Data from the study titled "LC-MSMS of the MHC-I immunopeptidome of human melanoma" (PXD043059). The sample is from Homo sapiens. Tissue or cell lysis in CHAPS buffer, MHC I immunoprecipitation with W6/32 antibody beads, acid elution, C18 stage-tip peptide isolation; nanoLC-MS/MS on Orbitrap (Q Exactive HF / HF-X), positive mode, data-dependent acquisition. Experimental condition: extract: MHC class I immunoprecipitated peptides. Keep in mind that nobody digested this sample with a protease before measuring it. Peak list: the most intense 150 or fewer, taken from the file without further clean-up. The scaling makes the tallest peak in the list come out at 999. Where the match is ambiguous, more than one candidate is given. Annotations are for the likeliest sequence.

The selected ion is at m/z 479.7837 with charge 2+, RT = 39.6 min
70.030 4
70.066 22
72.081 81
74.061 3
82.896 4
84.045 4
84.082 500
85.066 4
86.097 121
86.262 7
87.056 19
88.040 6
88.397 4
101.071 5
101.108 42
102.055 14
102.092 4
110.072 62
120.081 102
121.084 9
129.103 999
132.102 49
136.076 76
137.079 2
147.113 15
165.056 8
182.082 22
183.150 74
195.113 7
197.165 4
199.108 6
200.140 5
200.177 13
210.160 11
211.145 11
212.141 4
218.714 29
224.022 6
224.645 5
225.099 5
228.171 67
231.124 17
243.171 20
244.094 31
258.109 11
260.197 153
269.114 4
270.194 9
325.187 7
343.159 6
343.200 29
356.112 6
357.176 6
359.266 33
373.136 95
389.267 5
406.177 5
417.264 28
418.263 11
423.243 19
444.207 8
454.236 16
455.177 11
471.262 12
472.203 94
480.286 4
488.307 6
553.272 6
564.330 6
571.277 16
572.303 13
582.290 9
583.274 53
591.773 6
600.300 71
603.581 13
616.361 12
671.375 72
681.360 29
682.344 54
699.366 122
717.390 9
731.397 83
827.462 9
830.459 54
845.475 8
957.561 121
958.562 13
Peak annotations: 132.102 (y1 +L) | 260.197 (y2 +K) | 359.266 (y3 +V) | 488.307 (y4 +E) | 616.361 (y5 +Q) | 731.397 (y6 +D) | 830.459 (y7 +V) | 228.171 (b2 +KV) | 343.200 (b3 +D) | 471.262 (b4 +Q) | 600.300 (b5 +E) | 699.366 (b6 +V) | 827.462 (b7 +K) | 243.171 (y2-NH3) | 210.160 (b2-H2O) | 211.145 (b2-NH3) | 325.187 (b3-H2O) | 454.236 (b4-NH3) | 582.290 (b5-H2O) | 583.274 (b5-NH3) | 681.360 (b6-H2O) | 682.344 (b6-NH3) | 101.108 (a1) | 200.177 (a2) | 572.303 (a5) | 671.375 (a6) | 958.562 (precursor) | 343.159 (VDQ internal) | 357.176 (QEV internal) | 373.136 (DQE internal) | 472.203 (VDQE internal) | 72.081 (imm. V) | 84.045 (imm. E-H2O) | 84.082 (imm. K-NH3) | 86.097 (imm. L/I) | 88.040 (imm. D) | 101.071 (imm. Q) | 102.055 (imm. E)
Best candidate: KVDQEVKL
How sure: high
Theoretical neutral mass: 957.5495 Da | Precursor error: +3.5 ppm | Share of listed intensity explained: 52% | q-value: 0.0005 | Order not fixed by the main ion series: none